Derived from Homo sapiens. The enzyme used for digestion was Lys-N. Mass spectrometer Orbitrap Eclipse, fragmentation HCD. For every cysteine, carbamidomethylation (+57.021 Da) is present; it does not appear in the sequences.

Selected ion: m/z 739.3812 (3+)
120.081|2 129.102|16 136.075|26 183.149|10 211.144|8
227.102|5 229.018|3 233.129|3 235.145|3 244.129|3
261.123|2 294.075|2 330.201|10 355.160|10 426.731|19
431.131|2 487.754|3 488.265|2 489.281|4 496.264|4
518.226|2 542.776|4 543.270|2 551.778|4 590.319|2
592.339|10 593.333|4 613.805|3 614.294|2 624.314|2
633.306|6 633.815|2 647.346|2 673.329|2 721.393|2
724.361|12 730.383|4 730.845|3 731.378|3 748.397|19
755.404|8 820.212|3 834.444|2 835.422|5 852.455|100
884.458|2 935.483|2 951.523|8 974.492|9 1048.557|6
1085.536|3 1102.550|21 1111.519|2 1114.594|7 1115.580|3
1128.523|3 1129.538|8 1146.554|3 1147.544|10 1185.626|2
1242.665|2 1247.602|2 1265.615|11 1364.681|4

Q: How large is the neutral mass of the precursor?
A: Taking the proton mass 1.00728 off the m/z and then multiplying by 3 gives 2215.122 Da.

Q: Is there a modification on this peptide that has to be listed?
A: No, there is none to report.

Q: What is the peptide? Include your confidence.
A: KFNVTGTPEQYVPYSTTRK
Probability: 0.99

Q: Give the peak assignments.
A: 592.339 = y5 | 755.404 = y6 +Y | 852.455 = y7 +P | 426.731 = y7(2+) | 951.523 = y8 +V | 1114.594 = y9 +Y | 489.281 = b4 | 647.346 = b6 +TG | 748.397 = b7 +T | 974.492 = b9 +PE | 487.754 = b9(2+) | 1102.550 = b10 +Q | 551.778 = b10(2+) | 1265.615 = b11 +Y | 633.306 = b11(2+) | 1364.681 = b12 +V | 731.378 = b13(2+) +P | 129.102 = y1-H2O | 834.444 = y7-H2O | 835.422 = y7-NH3 | 730.383 = b7-H2O | 1085.536 = b10-NH3 | 542.776 = b10-H2O(2+) | 543.270 = b10-NH3(2+) | 1247.602 = b11-H2O | 227.102 = internal-PE | 233.129 = internal-PY-CO | 261.123 = internal-PY | 355.160 = internal-PEQ | 518.226 = internal-PEQY | 120.081 = immonium F | 136.075 = immonium Y
Likely also present: KGTFATLSELHCD/2 at m/z 739.85, with 294.075 = y2 | 431.131 = y3 | 935.483 = b9 | 1048.557 = b10 | 1185.626 = b11